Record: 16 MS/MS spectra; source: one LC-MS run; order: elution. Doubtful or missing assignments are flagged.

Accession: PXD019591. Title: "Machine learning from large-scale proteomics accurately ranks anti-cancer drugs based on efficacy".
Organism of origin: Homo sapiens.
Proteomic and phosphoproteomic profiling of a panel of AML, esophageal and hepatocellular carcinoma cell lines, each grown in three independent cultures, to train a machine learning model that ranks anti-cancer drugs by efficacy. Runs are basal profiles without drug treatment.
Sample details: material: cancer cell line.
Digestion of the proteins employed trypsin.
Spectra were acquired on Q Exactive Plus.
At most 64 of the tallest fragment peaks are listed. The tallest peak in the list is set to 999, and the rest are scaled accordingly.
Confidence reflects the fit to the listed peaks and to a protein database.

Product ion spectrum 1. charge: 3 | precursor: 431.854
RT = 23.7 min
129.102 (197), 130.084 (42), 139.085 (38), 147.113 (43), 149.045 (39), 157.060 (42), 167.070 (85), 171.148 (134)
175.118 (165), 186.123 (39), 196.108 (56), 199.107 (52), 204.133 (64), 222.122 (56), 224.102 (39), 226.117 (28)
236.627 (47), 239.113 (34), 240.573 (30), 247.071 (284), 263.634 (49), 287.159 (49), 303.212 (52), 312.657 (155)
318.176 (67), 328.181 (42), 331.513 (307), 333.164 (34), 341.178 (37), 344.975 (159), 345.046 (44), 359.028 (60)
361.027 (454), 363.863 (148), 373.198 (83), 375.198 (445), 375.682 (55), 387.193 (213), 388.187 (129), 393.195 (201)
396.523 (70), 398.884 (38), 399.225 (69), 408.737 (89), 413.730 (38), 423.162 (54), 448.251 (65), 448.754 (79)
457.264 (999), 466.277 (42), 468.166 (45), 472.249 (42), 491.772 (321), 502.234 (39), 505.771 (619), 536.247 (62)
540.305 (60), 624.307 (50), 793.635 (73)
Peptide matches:
  SDHTLTS[+79.9663]PGGGGK	35%
  SDHTLT[+79.9663]SPGGGGK	30%
  SDHT[+79.9663]LTSPGGGGK	20%
Positional isomers that this scan does not fully resolve.
Source protein: Nuclear receptor corepressor 2 (NCOR2, Q9Y618); Observed mass: 1292.540 Da
Peak annotations (top candidate):
* 129.102 = y1-H2O
* 130.084 = y1-NH3
* 147.113 = y1
* 186.123 = y2-H2O
* 204.133 = y2
* 236.627 = y6^2+
* 318.176 = y4
* 375.198 = y5
* 423.162 = b4-H2O
* 472.249 = y6
* 536.247 = b5-H2O

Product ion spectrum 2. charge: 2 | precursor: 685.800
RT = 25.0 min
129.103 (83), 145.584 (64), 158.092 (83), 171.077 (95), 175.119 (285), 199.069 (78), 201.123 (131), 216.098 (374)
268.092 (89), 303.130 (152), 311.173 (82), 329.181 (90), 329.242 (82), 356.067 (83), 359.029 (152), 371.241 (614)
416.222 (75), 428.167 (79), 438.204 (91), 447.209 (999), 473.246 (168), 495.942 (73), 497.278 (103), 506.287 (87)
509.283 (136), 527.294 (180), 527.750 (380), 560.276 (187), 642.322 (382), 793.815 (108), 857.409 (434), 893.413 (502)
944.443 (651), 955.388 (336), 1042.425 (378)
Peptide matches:
  LSQSSQDSS[+79.9663]PVR	75%
  LSQSSQDS[+79.9663]SPVR	20%
Positional isomers that this scan does not fully resolve.
Source protein: Histone acetyltransferase KAT7 (KAT7, O95251); Observed mass: 1369.585 Da
Peak annotations (top candidate):
* 158.092 = y1-NH3
* 175.119 = y1
* 201.123 = b2
* 216.098 = int(SQ)
* 303.130 = int(SQS)
* 311.173 = b3-H2O
* 329.181 = b3
* 371.241 = y3
* 527.294 = y5-H3PO4
* 642.322 = y6-H3PO4
* 857.409 = y8-H3PO4
* 944.443 = y9-H3PO4
* 955.388 = y8
* 1042.425 = y9

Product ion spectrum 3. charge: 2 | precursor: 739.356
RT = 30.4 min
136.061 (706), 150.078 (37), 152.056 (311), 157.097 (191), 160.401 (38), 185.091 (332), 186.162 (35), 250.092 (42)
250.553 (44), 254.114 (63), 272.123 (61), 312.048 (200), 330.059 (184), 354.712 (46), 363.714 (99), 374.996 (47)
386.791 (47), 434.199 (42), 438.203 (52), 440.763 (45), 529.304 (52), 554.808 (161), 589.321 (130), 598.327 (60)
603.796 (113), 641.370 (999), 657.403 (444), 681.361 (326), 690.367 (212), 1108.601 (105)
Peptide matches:
  SPSPSPTS[+79.9663]PGSLRK	70%
  SPSPS[+79.9663]PTSPGSLRK	15%
Positional isomers that this scan does not fully resolve.
Source protein: Serine/threonine-protein kinase DCLK1 (DCLK1, O15075); Observed mass: 1476.697 Da
Peak annotations (top candidate):
* 157.097 = a2
* 185.091 = b2
* 254.114 = b3-H2O
* 272.123 = b3
* 363.714 = y7-H3PO4^2+
* 438.203 = b5-H2O
* 554.808 = y11-H3PO4^2+
* 598.327 = y12-H3PO4^2+
* 603.796 = y11^2+
* 657.403 = y6
* 690.367 = prec-H3PO4^2+
* 1108.601 = y11-H3PO4

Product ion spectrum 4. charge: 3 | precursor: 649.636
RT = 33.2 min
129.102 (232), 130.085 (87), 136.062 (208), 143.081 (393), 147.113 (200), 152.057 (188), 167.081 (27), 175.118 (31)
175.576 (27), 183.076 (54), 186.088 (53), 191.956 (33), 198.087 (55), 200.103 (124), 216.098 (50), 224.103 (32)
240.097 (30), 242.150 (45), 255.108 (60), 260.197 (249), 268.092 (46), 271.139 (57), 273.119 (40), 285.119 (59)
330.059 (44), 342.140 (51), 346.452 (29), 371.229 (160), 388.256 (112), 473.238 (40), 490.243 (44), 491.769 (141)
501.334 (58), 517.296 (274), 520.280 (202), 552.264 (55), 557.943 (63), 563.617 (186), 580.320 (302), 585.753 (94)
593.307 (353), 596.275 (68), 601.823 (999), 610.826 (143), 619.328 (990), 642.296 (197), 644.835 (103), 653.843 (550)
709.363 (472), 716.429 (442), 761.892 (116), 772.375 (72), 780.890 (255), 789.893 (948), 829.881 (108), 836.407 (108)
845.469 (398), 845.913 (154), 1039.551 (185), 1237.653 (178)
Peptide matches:
  AAQGSQS[+79.9663]PTGHEGGTIQLK	95%
PTMs: phosphorylation on S7; Calculated mass: 1945.8895 Da; Explained intensity: 55%; Bond coverage: 11 of 18; Source protein: Trophinin (TRO, Q12816); Observed mass: 1945.886 Da
Peak annotations:
* 129.102 = y1-H2O
* 130.085 = y1-NH3
* 143.081 = b2
* 147.113 = y1
* 186.088 = int(QG)
* 198.087 = int(SQ-H2O)
* 200.103 = int(AQ)
* 216.098 = int(SQ)
* 242.150 = int(IQ)
* 255.108 = int(QGS-H2O)
* 260.197 = y2
* 271.139 = b3
* 273.119 = int(QGS)
* 371.229 = y3-NH3
* 388.256 = y3
* 491.769 = y9^2+
* 501.334 = y4
* 520.280 = y10^2+
* 619.328 = y12^2+
* 653.843 = y13-H3PO4^2+
* 716.429 = y7
* 789.893 = y16-H3PO4^2+
* 829.881 = y16-H2O^2+
* 845.469 = y8
* 1039.551 = y10
* 1237.653 = y12

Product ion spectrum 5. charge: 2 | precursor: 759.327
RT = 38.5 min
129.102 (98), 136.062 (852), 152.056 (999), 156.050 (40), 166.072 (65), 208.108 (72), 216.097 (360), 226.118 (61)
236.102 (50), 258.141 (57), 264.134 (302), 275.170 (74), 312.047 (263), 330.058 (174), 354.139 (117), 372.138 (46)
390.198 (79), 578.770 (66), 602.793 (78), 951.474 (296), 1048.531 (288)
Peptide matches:
  SQSS[+79.9663]PPYSTIDQK	75%
  SQS[+79.9663]SPPYSTIDQK	15%
Positional isomers that this scan does not fully resolve.
Source protein: Nik-related protein kinase (NRK, Q7Z2Y5); Observed mass: 1516.639 Da
Peak annotations (top candidate):
* 129.102 = y1-H2O
* 216.097 = b2
* 258.141 = y2-NH3
* 275.170 = y2
* 390.198 = y3
* 602.793 = y11-H3PO4^2+
* 951.474 = y8
* 1048.531 = y9

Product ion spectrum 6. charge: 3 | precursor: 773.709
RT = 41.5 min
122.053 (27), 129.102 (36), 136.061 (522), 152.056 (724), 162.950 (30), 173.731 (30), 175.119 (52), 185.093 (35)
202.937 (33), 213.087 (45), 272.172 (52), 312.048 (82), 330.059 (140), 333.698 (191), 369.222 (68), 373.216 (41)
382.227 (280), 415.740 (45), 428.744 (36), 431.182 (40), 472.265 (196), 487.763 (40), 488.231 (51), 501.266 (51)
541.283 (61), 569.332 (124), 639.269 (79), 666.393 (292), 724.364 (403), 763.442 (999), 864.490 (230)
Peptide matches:
  RFS[+79.9663]VSPSSPSSQQTPPPVTPR	50%
  RFSVSPSS[+79.9663]PSSQQTPPPVTPR	15%
  RFSVS[+79.9663]PSSPSSQQTPPPVTPR	15%
Positional isomers that this scan does not fully resolve.
Observed mass: 2318.105 Da
Peak annotations (top candidate):
* 175.119 = y1
* 185.093 = int(SP)
* 272.172 = y2
* 333.698 = y6^2+
* 373.216 = y3
* 382.227 = y7^2+
* 472.265 = b4-H3PO4
* 569.332 = y5
* 639.269 = b5-H2O
* 666.393 = y6
* 763.442 = y7
* 864.490 = y8

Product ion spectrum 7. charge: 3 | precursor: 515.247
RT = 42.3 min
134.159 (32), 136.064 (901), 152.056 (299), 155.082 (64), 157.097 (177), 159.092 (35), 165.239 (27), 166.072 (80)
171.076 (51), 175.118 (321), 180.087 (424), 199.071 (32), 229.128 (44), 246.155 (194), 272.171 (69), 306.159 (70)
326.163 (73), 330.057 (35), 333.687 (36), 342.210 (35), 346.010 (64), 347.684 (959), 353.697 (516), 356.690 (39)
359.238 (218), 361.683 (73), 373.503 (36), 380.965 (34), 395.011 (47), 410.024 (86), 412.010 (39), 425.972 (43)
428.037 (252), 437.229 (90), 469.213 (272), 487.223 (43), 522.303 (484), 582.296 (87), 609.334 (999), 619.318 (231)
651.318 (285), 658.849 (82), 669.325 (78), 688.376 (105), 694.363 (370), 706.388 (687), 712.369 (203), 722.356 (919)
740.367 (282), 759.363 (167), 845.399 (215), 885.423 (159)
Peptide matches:
  ESNRLS[+79.9663]APSYLAR	85%
  ES[+79.9663]NRLSAPSYLAR	10%
Positional isomers that this scan does not fully resolve.
PTMs: phosphorylation on S6; Calculated mass: 1542.7192 Da; Explained intensity: 40%; Bond coverage: 7 of 12; Source protein: Protein salvador homolog 1 (SAV1, Q9H4B6); Observed mass: 1542.719 Da
Peak annotations (top candidate):
* 175.118 = y1
* 199.071 = b2-H2O
* 229.128 = y2-NH3
* 246.155 = y2
* 342.210 = y3-NH3
* 353.697 = y6^2+
* 359.238 = y3
* 469.213 = b4-H2O
* 487.223 = b4
* 522.303 = y4
* 582.296 = b5-H2O
* 609.334 = y5
* 658.849 = y12-H3PO4^2+
* 669.325 = b6-H3PO4
* 688.376 = y6-H2O
* 706.388 = y6
* 740.367 = b7-H3PO4

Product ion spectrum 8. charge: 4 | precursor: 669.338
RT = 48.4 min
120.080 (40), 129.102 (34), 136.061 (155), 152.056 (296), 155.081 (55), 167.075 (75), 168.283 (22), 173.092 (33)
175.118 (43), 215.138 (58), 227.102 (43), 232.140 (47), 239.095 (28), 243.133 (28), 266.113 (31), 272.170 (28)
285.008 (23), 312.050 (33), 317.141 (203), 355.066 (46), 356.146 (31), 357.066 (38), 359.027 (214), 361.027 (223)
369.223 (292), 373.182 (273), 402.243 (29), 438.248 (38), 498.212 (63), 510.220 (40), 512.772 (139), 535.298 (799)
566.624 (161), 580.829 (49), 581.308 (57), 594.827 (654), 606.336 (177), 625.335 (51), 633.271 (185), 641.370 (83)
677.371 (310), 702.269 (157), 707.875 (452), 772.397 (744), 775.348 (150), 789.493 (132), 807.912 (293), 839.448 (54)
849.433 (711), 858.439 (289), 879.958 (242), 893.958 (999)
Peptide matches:
  TRDPTPRPPGLPEEATALAAPS[+79.9663]PPR	99%
PTMs: phosphorylation on S22; Calculated mass: 2673.3276 Da; Explained intensity: 72%; Bond coverage: 12 of 24; Source protein: Scavenger receptor class F member 2 (SCARF2, Q96GP6); Observed mass: 2673.323 Da
Peak annotations:
* 155.081 = int(PG)
* 173.092 = int(AT)
* 175.118 = y1
* 227.102 = int(PE)
* 272.170 = y2
* 317.141 = y5^2+
* 356.146 = int(PEE)
* 369.223 = y3
* 373.182 = b3
* 438.248 = y4-H3PO4
* 535.298 = y5-H3PO4
* 594.827 = b11^2+
* 606.336 = y6-H3PO4
* 633.271 = y5
* 677.371 = y7-H3PO4
* 707.875 = b13^2+
* 772.397 = b14^2+
* 775.348 = y7
* 807.912 = b15^2+
* 849.433 = b16-H2O^2+
* 858.439 = b16^2+
* 893.958 = b17^2+

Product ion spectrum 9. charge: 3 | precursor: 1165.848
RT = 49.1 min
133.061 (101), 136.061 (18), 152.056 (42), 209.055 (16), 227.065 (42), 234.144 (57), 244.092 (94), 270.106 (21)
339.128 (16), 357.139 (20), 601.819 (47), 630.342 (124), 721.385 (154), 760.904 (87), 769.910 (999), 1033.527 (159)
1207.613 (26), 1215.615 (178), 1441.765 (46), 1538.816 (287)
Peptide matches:
  DQPDGSSLS[+79.9663]PAQS[+79.9663]PSQSQPPAASSLREPGLESK	25%
  DQPDGS[+79.9663]SLSPAQS[+79.9663]PSQSQPPAASSLREPGLESK	5%
  DQPDGSS[+79.9663]LSPAQS[+79.9663]PSQSQPPAASSLREPGLESK	5%
  DQPDGS[+79.9663]SLS[+79.9663]PAQSPSQSQPPAASSLREPGLESK	5%
Positional isomers that this scan does not fully resolve.
Observed mass: 3494.522 Da
Peak annotations (top candidate):
* 227.065 = b2-NH3
* 234.144 = y2
* 244.092 = b2
* 270.106 = int(PDG)
* 357.139 = int(PDGS)
* 601.819 = y11^2+
* 630.342 = y6
* 721.385 = y14^2+
* 760.904 = y15-H2O^2+
* 769.910 = y15^2+
* 1033.527 = y20^2+
* 1441.765 = y14
* 1538.816 = y15

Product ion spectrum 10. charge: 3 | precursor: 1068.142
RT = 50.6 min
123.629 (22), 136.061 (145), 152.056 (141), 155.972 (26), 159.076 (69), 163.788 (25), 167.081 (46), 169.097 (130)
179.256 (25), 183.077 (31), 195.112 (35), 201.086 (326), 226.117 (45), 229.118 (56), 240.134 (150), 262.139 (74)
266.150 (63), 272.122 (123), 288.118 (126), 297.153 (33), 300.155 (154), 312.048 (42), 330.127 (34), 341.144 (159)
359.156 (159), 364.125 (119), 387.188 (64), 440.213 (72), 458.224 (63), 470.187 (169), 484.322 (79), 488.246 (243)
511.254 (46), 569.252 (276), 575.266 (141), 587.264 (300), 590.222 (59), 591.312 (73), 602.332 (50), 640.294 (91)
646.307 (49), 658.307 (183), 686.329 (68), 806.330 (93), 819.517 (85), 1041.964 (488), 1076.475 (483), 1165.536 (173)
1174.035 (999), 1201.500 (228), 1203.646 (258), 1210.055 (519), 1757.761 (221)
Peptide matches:
  VSAEAEVAPVS[+79.9663]PEVTQEVVEEHC[+57.0215]ASPEDK	90%
PTMs: phosphorylation on S11 and carbamidomethylation on C23; Calculated mass: 3201.4061 Da; Explained intensity: 58%; Bond coverage: 10 of 28; Source protein: Microtubule-associated protein 1B (MAP1B, P46821); Observed mass: 3201.404 Da
Peak annotations:
* 159.076 = int(SA)
* 169.097 = b2-H2O
* 183.077 = int(AE-H2O)
* 201.086 = int(AE)
* 229.118 = int(EV)
* 240.134 = b3-H2O
* 262.139 = y2
* 272.122 = int(AEA)
* 288.118 = int(SAE)
* 300.155 = int(AEV)
* 330.127 = int(EAE)
* 341.144 = int(TQE-H2O)
* 359.156 = int(TQE)
* 364.125 = int(PVS[+79.9663])
* 387.188 = b4
* 440.213 = b5-H2O
* 458.224 = b5
* 569.252 = b6-H2O
* 575.266 = y5
* 587.264 = b6
* 590.222 = int(PVS[+79.9663]PE)
* 646.307 = y6
* 686.329 = b7
* 806.330 = y7
* 1041.964 = y18^2+
* 1076.475 = y19-H3PO4^2+
* 1210.055 = y22-H3PO4^2+
* 1757.761 = y15

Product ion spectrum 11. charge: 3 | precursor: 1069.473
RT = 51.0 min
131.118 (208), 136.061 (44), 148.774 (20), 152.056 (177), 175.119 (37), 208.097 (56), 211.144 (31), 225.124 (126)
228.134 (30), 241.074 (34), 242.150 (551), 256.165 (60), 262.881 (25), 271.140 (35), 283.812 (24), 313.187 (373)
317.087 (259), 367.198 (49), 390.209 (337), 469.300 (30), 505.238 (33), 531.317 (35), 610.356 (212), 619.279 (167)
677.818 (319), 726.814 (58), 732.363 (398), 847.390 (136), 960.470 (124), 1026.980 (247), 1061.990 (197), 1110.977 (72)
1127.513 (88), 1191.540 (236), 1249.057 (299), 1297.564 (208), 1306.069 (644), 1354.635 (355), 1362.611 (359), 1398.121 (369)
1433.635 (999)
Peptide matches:
  LQAALDDEEAGGRPAMEPGNGS[+79.9663]LDLGGDSAGR	90%
PTMs: phosphorylation on S22; Calculated mass: 3205.3983 Da; Explained intensity: 49%; Bond coverage: 10 of 31; Source protein: Heterogeneous nuclear ribonucleoprotein U (HNRNPU, Q00839); Observed mass: 3205.397 Da
Peak annotations:
* 175.119 = y1
* 225.124 = b2-NH3
* 228.134 = int(LGG)
* 242.150 = b2
* 256.165 = int(AAL)
* 271.140 = int(QAA)
* 313.187 = b3
* 367.198 = b4-NH3
* 390.209 = y4
* 505.238 = y5
* 619.279 = y7
* 677.818 = y15-H3PO4^2+
* 726.814 = y15^2+
* 732.363 = y8
* 847.390 = y9
* 960.470 = y10
* 1026.980 = y22-H3PO4^2+
* 1191.540 = y25-H3PO4^2+
* 1249.057 = y26-H3PO4^2+
* 1354.635 = y15-H3PO4

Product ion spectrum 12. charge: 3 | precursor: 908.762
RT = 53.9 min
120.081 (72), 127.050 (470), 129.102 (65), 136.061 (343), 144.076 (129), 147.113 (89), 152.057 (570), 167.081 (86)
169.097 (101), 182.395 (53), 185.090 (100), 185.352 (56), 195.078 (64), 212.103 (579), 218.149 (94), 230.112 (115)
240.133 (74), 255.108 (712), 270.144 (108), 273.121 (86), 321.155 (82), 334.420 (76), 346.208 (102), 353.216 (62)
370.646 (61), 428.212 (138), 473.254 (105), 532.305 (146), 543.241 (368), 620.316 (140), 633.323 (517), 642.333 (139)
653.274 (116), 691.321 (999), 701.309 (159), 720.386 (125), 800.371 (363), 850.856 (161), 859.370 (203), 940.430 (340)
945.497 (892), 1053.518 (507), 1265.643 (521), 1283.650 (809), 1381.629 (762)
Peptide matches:
  S[+79.9663]PREYYVQQEVIVLFC[+57.0215]ETVER	85%
PTMs: phosphorylation on S1 and carbamidomethylation on C16; Calculated mass: 2723.2666 Da; Explained intensity: 17%; Bond coverage: 4 of 20; Source protein: Lateral signaling target protein 2 homolog (ZFYVE28, Q9HCC9); Observed mass: 2723.264 Da
Peak annotations:
* 120.081 = immonium F
* 167.081 = b2-H3PO4
* 633.323 = y5
* 940.430 = y7
* 1053.518 = y8
* 1265.643 = y10

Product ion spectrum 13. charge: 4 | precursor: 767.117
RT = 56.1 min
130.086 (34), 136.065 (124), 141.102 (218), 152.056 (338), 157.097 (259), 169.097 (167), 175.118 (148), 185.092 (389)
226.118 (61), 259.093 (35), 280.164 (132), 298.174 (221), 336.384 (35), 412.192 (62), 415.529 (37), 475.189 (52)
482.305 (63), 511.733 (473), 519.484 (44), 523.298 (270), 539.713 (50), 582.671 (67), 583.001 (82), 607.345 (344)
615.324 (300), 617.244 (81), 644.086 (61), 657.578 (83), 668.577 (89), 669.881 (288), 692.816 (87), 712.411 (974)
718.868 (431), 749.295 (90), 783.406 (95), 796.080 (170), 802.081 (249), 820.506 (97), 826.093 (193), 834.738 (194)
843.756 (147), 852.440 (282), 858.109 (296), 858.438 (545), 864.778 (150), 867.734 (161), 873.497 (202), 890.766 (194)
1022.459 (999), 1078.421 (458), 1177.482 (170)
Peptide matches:
  SPLPAGPSSC[+57.0215]TS[+79.9663]PRS[+79.9663]PLPAPPRPFLYR	60%
  SPLPAGPS[+79.9663]SC[+57.0215]TSPRS[+79.9663]PLPAPPRPFLYR	10%
  SPLPAGPSS[+79.9663]C[+57.0215]TSPRS[+79.9663]PLPAPPRPFLYR	10%
  SPLPAGPSSC[+57.0215]T[+79.9663]SPRS[+79.9663]PLPAPPRPFLYR	5%
Positional isomers that this scan does not fully resolve.
Source protein: Isoform 2 of Synaptopodin (SYNPO, Q8N3V7-2); Observed mass: 3064.439 Da
Peak annotations (top candidate):
* 157.097 = a2
* 175.118 = y1
* 185.092 = b2
* 226.118 = int(PAG)
* 280.164 = b3-H2O
* 298.174 = b3
* 523.298 = y8^2+
* 607.345 = y10^2+
* 615.324 = y15^3+
* 712.411 = y12^2+
* 873.497 = y15-H3PO4^2+

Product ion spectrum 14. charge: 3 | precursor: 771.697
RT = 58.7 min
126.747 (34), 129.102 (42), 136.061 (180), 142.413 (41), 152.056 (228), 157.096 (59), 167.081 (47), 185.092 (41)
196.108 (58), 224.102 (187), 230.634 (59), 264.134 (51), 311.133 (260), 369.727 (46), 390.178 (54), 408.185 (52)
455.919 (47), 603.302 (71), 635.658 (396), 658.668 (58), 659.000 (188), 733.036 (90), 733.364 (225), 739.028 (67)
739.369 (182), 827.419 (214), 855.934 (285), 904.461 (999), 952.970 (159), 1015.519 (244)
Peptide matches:
  S[+79.9663]PGSPPGPELPIETALDDRER	50%
  SPGS[+79.9663]PPGPELPIETALDDRER	40%
Positional isomers that this scan does not fully resolve.
Source protein: Partitioning defective 3 homolog (PARD3, Q8TEW0); Observed mass: 2312.069 Da
Peak annotations (top candidate):
* 157.096 = int(SP-CO)
* 167.081 = b2-H3PO4
* 185.092 = int(SP)
* 224.102 = b3-H3PO4
* 230.634 = y3^2+
* 311.133 = b4-H3PO4
* 408.185 = b5-H3PO4
* 739.028 = prec-H3PO4^3+
* 827.419 = y14^2+
* 855.934 = y15^2+
* 904.461 = y16^2+

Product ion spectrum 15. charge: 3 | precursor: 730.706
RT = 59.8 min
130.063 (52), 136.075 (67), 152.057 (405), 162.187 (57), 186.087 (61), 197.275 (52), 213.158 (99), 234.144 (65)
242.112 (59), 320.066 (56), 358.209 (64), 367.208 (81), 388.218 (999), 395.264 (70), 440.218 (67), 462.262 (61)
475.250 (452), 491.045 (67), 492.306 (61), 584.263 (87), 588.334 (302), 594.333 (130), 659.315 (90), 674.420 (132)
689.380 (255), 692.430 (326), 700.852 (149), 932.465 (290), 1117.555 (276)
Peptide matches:
  VLLS[+79.9663]PSIPSVGQDQTLSPGSK	95%
PTMs: phosphorylation on S4; Calculated mass: 2189.0981 Da; Explained intensity: 73%; Bond coverage: 9 of 20; Source protein: Apoptosis-stimulating of p53 protein 2 (TP53BP2, Q13625); Observed mass: 2189.096 Da
Peak annotations:
* 186.087 = int(GQ)
* 213.158 = b2
* 234.144 = y2
* 242.112 = int(SPG)
* 388.218 = y4
* 395.264 = b4-H3PO4
* 475.250 = y5
* 584.263 = int(PSVGQD)
* 588.334 = y6
* 659.315 = b6-H2O
* 689.380 = y7
* 692.430 = b7-H3PO4
* 700.852 = y14^2+
* 932.465 = y9
* 1117.555 = y11

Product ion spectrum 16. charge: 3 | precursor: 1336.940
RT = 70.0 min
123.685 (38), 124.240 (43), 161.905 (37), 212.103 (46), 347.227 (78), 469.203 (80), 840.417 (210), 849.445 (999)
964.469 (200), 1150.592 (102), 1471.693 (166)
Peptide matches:
  VQT[+79.9663]PPWHPPGAPS[+79.9663]PGLLQDSDSLSGSYLDPNYQSIK	35%
  VQT[+79.9663]PPWHPPGAPSPGLLQDS[+79.9663]DSLSGSYLDPNYQSIK	10%
  VQT[+79.9663]PPWHPPGAPSPGLLQDSDS[+79.9663]LSGSYLDPNYQSIK	5%
Positional isomers that this scan does not fully resolve.
Observed mass: 4007.798 Da
Peak annotations (top candidate):
* 212.103 = int(PN)
* 347.227 = y3
* 849.445 = y7
* 964.469 = y8
* 1150.592 = b11-H3PO4
* 1471.693 = y13